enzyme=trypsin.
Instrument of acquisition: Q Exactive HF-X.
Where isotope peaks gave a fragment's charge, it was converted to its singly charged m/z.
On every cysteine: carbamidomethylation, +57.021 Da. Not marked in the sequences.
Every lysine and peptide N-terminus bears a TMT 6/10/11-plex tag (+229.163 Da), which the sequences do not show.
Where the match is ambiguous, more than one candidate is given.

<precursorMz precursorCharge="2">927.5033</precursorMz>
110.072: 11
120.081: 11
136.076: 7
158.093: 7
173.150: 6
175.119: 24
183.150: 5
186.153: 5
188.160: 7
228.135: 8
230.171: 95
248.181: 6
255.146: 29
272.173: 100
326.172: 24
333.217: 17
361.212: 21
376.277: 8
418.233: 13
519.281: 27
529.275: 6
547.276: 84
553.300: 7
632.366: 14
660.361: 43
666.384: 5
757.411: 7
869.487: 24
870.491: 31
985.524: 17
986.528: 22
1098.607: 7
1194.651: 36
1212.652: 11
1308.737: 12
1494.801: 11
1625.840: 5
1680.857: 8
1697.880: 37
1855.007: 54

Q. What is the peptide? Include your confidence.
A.
1. MGELPLDINIQEPR (confident)

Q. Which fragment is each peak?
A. 175.119 is y1, 272.173 is y2, 529.275 is y4, 869.487 is y7, 1194.651 is y10, 361.212 is b1, 418.233 is b2, 547.276 is b3, 660.361 is b4, 757.411 is b5, 870.491 is b6, 985.524 is b7, 1098.607 is b8, 1212.652 is b9, 158.093 is y1-NH3, 255.146 is y2-NH3, 333.217 is a1, 519.281 is a3, 632.366 is a4, 228.135 is internal-IN, 326.172 is internal-PLD, 553.300 is internal-PLDIN, 666.384 is internal-PLDINI, 230.171 is intact tag

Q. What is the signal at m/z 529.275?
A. Peak m/z 529.275 -> y4: the last 4 residues (QEPR), charge 1+.